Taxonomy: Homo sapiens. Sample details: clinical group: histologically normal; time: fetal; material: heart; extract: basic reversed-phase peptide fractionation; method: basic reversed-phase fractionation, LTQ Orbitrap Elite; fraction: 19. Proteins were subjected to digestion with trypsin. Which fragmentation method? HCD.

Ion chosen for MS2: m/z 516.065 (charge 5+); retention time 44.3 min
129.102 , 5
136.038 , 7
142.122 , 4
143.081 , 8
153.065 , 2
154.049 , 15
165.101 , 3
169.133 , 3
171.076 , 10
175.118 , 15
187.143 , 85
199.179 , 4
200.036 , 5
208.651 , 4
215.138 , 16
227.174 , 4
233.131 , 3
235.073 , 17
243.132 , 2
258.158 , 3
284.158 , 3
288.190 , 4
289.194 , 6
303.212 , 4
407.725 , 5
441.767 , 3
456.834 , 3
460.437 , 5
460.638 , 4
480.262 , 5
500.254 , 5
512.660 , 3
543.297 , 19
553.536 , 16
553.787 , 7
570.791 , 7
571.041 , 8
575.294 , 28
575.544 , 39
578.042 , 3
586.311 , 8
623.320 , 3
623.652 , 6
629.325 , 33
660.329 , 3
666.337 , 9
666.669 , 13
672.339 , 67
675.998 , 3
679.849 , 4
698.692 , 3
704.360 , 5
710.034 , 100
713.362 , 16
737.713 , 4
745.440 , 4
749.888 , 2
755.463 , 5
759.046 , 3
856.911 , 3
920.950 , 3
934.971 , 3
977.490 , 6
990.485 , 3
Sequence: TLSM(+15.99)IEEEIRAAQEREEELKR (prob. 0.99)
Molecular formula: C106H182N32O40S; Calculated monoisotopic mass: 2575.2912 Da; Share of listed intensity explained: 57%; Backbone bonds with an ion: 12 of 20; Protein match: PALM2-AKAP2 fusion protein (PALM2AKAP2, Q9Y2D5); Location: 949-969; Measured neutral mass: 2575.289 Da
Ions assigned:
143.081,internal AA
175.118,y1
187.143,a2
208.651,y3^2
215.138,b2
235.073,internal SM(+15.99)
243.132,internal IE
284.158,b3-H2O
303.212,y2
480.262,y7^2
512.660,precursor-NH3^5
543.297,y13^3
586.311,y14^3
629.325,y15^3
672.339,y16^3
679.849,y11^2
710.034,y17^3
759.046,y18^3
934.971,y15-NH3^2